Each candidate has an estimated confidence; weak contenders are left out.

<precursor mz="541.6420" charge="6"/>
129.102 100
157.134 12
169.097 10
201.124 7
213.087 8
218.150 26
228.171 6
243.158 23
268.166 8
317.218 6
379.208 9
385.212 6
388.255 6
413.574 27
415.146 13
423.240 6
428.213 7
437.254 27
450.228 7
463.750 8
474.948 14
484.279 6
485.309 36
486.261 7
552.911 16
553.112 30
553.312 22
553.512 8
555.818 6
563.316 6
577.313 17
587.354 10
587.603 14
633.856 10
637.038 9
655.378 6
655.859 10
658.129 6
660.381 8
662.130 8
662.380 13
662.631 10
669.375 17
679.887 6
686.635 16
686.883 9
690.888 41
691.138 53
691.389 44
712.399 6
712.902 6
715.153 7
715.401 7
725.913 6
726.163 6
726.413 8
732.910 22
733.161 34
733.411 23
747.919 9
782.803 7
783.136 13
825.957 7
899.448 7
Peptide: DQARRNNVKALALAEKRGIKLPDSDPAVKA
Confidence: good, 90%
Not ruled out: -
Mods: none | Elemental formula: C139H242N46O43 | Mass error: -2.5 ppm | Bond coverage: 11 of 29 | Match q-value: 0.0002 | Protein: 60S ribosomal protein L4 (LOC113508986, A0A7E5X5U8) | Protein positions: 345-374 | Neutral mass: 3243.808 Da | Residues whose order the peaks leave open: D1-N7, V8-A10, A14-E15, K16-L21, P22-D25, K29-A30
Peak labels:
129.102 100 ?
157.134 12 ?
169.097 10 ?
201.124 7 y2-NH3
213.087 8 ?
218.150 26 y2
228.171 6 ?
243.158 23 y5^2
268.166 8 internal PAV
317.218 6 y3
379.208 9 ?
385.212 6 b10^3
388.255 6 y4
413.574 27 ?
415.146 13 internal PDSD
423.240 6 ?
428.213 7 b7^2
437.254 27 ?
450.228 7 y9^2
463.750 8 ?
474.948 14 ?
484.279 6 b13^3
485.309 36 y5
486.261 7 ?
552.911 16 ?
553.112 30 ?
553.312 22 ?
553.512 8 ?
555.818 6 ?
563.316 6 ?
577.313 17 b10^2
587.354 10 ?
587.603 14 ?
633.856 10 b11^2
637.038 9 ?
655.378 6 ?
655.859 10 ?
658.129 6 ?
660.381 8 y19^3
662.130 8 ?
662.380 13 ?
662.631 10 ?
669.375 17 b12^2
679.887 6 ?
686.635 16 ?
686.883 9 ?
690.888 41 ?
691.138 53 ?
691.389 44 ?
712.399 6 ?
712.902 6 ?
715.153 7 ?
715.401 7 ?
725.913 6 b13^2
726.163 6 ?
726.413 8 b13^2 13C
732.910 22 ?
733.161 34 ?
733.411 23 ?
747.919 9 ?
782.803 7 b21^3
783.136 13 b21^3 13C
825.957 7 b15^2
899.448 7 y9

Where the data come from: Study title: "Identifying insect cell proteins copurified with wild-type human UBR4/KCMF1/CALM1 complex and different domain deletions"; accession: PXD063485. organism=Trichoplusia ni. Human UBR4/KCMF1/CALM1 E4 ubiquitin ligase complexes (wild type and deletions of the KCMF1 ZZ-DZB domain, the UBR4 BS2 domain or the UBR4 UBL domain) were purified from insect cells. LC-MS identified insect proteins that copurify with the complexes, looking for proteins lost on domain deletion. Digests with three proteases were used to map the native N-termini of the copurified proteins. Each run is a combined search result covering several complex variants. Experimental condition: strain: High Five cells; material: purified recombinant human UBR4/KCMF1/CALM1 complex with copurified insect proteins; extract: HisTrap affinity and size-exclusion purification. Enzymatic digestion was performed using Asp-N. Mass spectrometer Orbitrap Exploris 480, fragmentation HCD.